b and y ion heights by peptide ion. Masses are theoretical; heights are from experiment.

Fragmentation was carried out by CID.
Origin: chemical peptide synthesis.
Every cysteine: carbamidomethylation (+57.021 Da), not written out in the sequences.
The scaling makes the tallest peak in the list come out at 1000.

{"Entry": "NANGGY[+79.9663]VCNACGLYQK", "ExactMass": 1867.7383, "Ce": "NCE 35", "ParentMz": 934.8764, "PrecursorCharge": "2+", "mz": [275.171,357.152,414.173,438.235,551.319,557.244,608.340,657.203,728.293,756.271,756.804,768.371,785.315,839.408,842.336,877.855,916.302,953.451,1030.345,1101.382,1113.482,1212.550,1261.413,1318.434,1431.518,1455.580,1512.601,1569.623,1594.581,1722.640], "intensity": [20,20,20,170,40,20,170,80,30,90,30,240,80,160,250,140,1000,180,30,80,350,320,40,20,70,60,50,140,30,20], "annotation": ["y2","b4","b5","y3","y4","y9(2+)","y5","b6","y11(2+)","b7","y12(2+)","y6","y13(2+)","y7","y14(2+)","y15(2+)","b8","y8","b9","b10","y9","y10","b11","b12","b13","y11","y12","y13","b14","b15"]}

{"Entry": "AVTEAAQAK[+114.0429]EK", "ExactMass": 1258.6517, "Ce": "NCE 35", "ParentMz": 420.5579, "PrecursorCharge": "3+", "mz": [171.113,272.160,276.155,295.169,359.198,394.717,401.203,430.235,472.240,492.759,494.757,518.293,543.277,545.280,557.280,589.330,594.815], "intensity": [70,30,30,20,30,40,420,10,10,30,40,50,50,1000,10,60,10], "annotation": ["b2","b3","y2","y4(2+)","y5(2+)","y6(2+)","b4","y7(2+)","b5","b9(2+)","y8(2+)","y3","b6","y9(2+)","b10(2+)","y4","y10(2+)"]}

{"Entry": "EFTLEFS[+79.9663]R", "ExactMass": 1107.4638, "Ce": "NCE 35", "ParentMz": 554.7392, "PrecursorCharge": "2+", "mz": [175.119,277.118,309.618,342.117,366.160,378.166,416.684,489.186,490.218,491.250,618.228,620.293,731.312,767.361,832.360,934.359,979.428], "intensity": [130,350,30,330,140,90,310,1000,980,800,670,100,350,100,290,50,40], "annotation": ["y1","b2","y4(2+)","y2","y5(2+)","b3","y6(2+)","y3","y7(2+)","b4","y4","b5","y5","b6","y6","b7","y7"]}

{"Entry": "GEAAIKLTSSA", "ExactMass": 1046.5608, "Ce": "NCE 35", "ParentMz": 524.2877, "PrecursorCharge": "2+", "mz": [177.087,187.071,258.108,264.119,285.666,329.146,342.208,360.219,365.167,395.737,431.256,436.248,442.230,478.251,479.764,495.777,570.325,606.346,683.409,719.430,784.456,790.467,861.504,871.488,958.520], "intensity": [108,243,270,392,14,351,14,14,108,27,203,27,648,257,270,108,108,986,189,743,1000,419,406,176,27], "annotation": ["y2","b2","b3","y3","b6(2+)","b4","b7(2+)","y7(2+)","y4","y8(2+)","y9(2+)","b9(2+)","b5","y5","b10(2+)","y10(2+)","b6","y6","b7","y7","b8","y8","y9","b9","b10"]}

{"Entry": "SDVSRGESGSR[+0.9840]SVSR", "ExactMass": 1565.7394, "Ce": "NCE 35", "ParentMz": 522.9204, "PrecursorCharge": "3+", "mz": [175.119,203.066,262.151,273.138,302.135,303.172,346.688,361.219,366.170,375.199,389.167,409.686,418.715,438.196,448.251,481.712,483.236,511.747,545.268,560.255,589.797,602.289,603.771,605.337,633.313,653.305,682.847,692.369,696.821,731.332,740.361,749.390,818.364,836.422,875.385,962.417], "intensity": [80,220,190,10,130,140,100,210,160,90,60,220,100,130,1000,300,60,990,80,400,110,30,70,190,960,70,810,90,40,260,60,90,210,70,120,80], "annotation": ["y1","b2","y2","b5(2+)","b3","y5(2+)","y6(2+)","y3","b7(2+)","y7(2+)","b4","b8(2+)","y8(2+)","b9(2+)","y4","b10(2+)","y9(2+)","y10(2+)","b5","b11(2+)","y11(2+)","b6","b12(2+)","y5","y12(2+)","b13(2+)","y13(2+)","y6","b14(2+)","b7","y14(2+)","y7","b8","y8","b9","b10"]}

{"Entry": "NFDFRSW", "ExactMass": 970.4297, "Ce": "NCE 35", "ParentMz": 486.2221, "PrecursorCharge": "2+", "mz": [205.097,262.119,292.129,355.666,377.146,384.177,429.201,448.230,524.214,595.299,680.315,710.326,767.347,857.394], "intensity": [140,360,40,10,70,30,130,90,20,210,40,1000,140,20], "annotation": ["y1","b2","y2","y5(2+)","b3","b6(2+)","y6(2+)","y3","b4","y4","b5","y5","b6","y6"]}

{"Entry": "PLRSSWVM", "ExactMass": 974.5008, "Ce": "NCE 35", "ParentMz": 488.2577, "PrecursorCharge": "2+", "mz": [150.058,211.144,249.127,364.198,367.245,383.189,413.732,435.206,454.277,522.238,541.309,727.389,765.371,826.457], "intensity": [231,154,192,308,77,77,1000,77,192,77,77,731,192,923], "annotation": ["y1","b2","y2","b6(2+)","b3","y6(2+)","b7(2+)","y3","b4","y4","b5","b6","y6","b7"]}

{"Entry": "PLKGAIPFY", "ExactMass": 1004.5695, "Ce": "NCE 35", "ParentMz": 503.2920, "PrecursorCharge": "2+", "mz": [182.081,211.144,329.150,339.239,412.755,426.202,467.298,539.286,580.382,677.434,795.440,824.503,908.524], "intensity": [90,40,100,110,600,920,70,70,1000,70,100,220,20], "annotation": ["y1","b2","y2","b3","b8(2+)","y3","b5","y4","b6","b7","y7","b8","y8"]}

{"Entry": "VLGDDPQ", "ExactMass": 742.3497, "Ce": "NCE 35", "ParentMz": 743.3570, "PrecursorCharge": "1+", "mz": [213.160,244.129,270.181,359.156,385.208,474.183,500.235,531.205,597.288,644.289], "intensity": [30,1000,10,250,60,40,710,360,130,130], "annotation": ["b2","y2","b3","y3","b4","y4","b5","y5","b6","y6"]}

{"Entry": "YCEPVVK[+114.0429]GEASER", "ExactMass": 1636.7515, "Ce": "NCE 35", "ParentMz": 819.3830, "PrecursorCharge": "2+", "mz": [304.162,324.101,391.194,453.144,462.231,495.739,524.250,544.788,550.197,591.273,593.315,648.295,649.265,657.836,732.327,737.851,748.333,890.433,989.501,990.471,1047.493,1088.569,1176.535,1185.622,1247.573,1314.665,1463.647], "intensity": [10,110,110,140,170,30,10,60,50,60,340,910,240,90,30,130,240,530,340,320,20,50,80,1000,60,260,210], "annotation": ["y2","b2","y3","b3","y4","b7(2+)","b8(2+)","y9(2+)","b4","y5","y10(2+)","y6","b5","y11(2+)","b12(2+)","y12(2+)","b6","y7","y8","b7","b8","y9","b9","y10","b10","y11","b12"]}

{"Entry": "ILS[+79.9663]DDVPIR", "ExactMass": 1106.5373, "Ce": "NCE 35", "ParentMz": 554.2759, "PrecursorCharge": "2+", "mz": [175.119,227.175,242.666,288.203,300.179,357.693,385.256,441.192,484.324,497.734,509.201,599.351,624.228,714.378,881.376,933.433,994.461], "intensity": [70,660,20,20,10,10,50,80,50,200,600,230,30,30,1000,30,60], "annotation": ["y1","b2","y4(2+)","y2","y5(2+)","y6(2+)","y3","y7(2+)","y4","y8(2+)","b4","y5","b5","y6","y7","b8","y8"]}

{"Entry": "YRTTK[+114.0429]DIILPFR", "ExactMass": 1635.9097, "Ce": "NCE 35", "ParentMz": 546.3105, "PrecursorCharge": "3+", "mz": [175.119,210.124,266.666,320.172,322.187,323.208,379.750,382.706,419.240,421.219,440.220,496.762,522.267,532.324,553.304,609.846,645.408,658.372,659.380,731.906,758.492,764.405,873.519,879.432,992.516,1105.600], "intensity": [10,10,20,60,10,20,30,110,680,20,140,1000,80,700,140,810,950,10,30,10,70,80,70,90,70,20], "annotation": ["y1","y3(2+)","y4(2+)","b2","y2","y5(2+)","y6(2+)","b5(2+)","y3","b3","b6(2+)","b7(2+)","b4","y4","b8(2+)","b9(2+)","y5","b10(2+)","y10(2+)","b11(2+)","y6","b5","y7","b6","b7","b8"]}

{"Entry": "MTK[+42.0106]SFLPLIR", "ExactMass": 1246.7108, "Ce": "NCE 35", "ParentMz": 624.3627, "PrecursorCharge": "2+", "mz": [233.095,288.203,401.287,403.201,490.233,498.340,508.319,558.842,611.424,637.301,750.385,758.492,845.524,847.438,960.522,1015.630,1073.606,1116.678], "intensity": [20,20,20,160,130,1000,640,210,410,50,250,400,750,20,20,140,80,20], "annotation": ["b2","y2","y3","b3","b4","y4","y8(2+)","y9(2+)","y5","b5","b6","y6","y7","b7","b8","y8","b9","y9"]}

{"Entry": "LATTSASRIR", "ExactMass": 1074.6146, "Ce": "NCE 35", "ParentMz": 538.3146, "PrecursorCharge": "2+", "mz": [175.119,185.128,286.176,288.203,301.690,345.206,387.224,394.717,395.730,444.304,446.254,451.259,474.256,481.773,531.336,545.293,602.373,632.325,689.405,788.426,790.453,891.501,901.510], "intensity": [757,270,189,270,135,351,216,135,378,162,1000,297,243,811,216,54,270,216,406,514,189,189,865], "annotation": ["y1","b2","b3","y2","y5(2+)","y6(2+)","b4","b8(2+)","y7(2+)","y3","y8(2+)","b9(2+)","b5","y9(2+)","y4","b6","y5","b7","y6","b8","y7","y8","b9"]}